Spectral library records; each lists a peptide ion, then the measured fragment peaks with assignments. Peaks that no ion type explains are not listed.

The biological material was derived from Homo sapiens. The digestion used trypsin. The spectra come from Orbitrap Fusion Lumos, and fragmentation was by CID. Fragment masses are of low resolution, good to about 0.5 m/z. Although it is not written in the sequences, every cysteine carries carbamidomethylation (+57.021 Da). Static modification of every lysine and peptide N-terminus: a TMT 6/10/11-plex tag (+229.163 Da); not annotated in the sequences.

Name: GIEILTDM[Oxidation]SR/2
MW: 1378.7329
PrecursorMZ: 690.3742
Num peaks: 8
409.27 29 y_3
529.44 26 b_3
642.55 19 b_4
755.59 20 b_5
851.52 13 y_7
856.64 9 b_6
971.70 100 b_7
980.53 9 y_8
ID confidence: 99%

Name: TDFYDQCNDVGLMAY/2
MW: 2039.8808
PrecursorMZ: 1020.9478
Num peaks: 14
384.18 7 y_3
554.34 19 y_5
653.43 5 y_6
756.50 14 b_4
871.41 13 b_5
999.55 18 b_6
1042.43 6 y_9
1273.56 8 b_8
1285.56 11 y_11
1388.62 16 b_9
1487.68 100 b_10
1488.62 7 b_10 M+1
1544.64 14 b_11
1657.86 53 b_12
ID confidence: 99%